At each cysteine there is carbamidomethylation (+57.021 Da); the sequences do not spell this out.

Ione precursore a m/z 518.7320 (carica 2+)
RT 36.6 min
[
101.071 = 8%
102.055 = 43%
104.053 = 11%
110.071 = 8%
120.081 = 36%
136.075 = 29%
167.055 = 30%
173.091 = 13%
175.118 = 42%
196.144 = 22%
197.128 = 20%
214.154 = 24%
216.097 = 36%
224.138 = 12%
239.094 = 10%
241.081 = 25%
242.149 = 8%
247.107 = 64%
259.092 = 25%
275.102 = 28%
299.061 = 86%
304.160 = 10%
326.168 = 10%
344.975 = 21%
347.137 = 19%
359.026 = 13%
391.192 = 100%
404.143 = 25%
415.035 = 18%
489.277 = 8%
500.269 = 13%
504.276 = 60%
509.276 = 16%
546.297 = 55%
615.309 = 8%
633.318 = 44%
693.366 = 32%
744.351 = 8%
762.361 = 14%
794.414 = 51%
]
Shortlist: {"[Gln->pyro-Glu]-QYEEISER": "99%"}
Formula: C44H65N11O18
Theoretical neutral mass: 1035.4509 Da
Error: -1.4 ppm
Precursor neutral mass: 1035.449 Da
Peaks accounted for:
[
101.071 = 8% immonium Q
102.055 = 43% immonium E
104.053 = 11% unassigned
110.071 = 8% unassigned
120.081 = 36% unassigned
136.075 = 29% immonium Y
167.055 = 30% unassigned
173.091 = 13% unassigned
175.118 = 42% y1
196.144 = 22% unassigned
197.128 = 20% unassigned
214.154 = 24% unassigned
216.097 = 36% unassigned
224.138 = 12% unassigned
239.094 = 10% unassigned
241.081 = 25% unassigned
242.149 = 8% unassigned
247.107 = 64% a2
259.092 = 25% unassigned
275.102 = 28% b2
299.061 = 86% unassigned
304.160 = 10% y2
326.168 = 10% unassigned
344.975 = 21% unassigned
347.137 = 19% unassigned
359.026 = 13% unassigned
391.192 = 100% y3
404.143 = 25% b3
415.035 = 18% unassigned
489.277 = 8% unassigned
500.269 = 13% unassigned
504.276 = 60% y4
509.276 = 16% unassigned
546.297 = 55% unassigned
615.309 = 8% y5-H2O
633.318 = 44% y5
693.366 = 32% unassigned
744.351 = 8% y6-H2O
762.361 = 14% y6
794.414 = 51% unassigned
]
Probably mixed in: QLTFGSINR [z=2] - b2 242.149, y4 489.277, y5 546.297, y6 693.366, y7 794.414

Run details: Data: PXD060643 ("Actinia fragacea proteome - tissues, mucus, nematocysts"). Organism(s): Actinia fragacea. Sample conditions: extract: SDT buffer protein extract, trypsin digest. The sample was digested using trypsin. How were the spectra acquired? On Q Exactive HF, using HCD.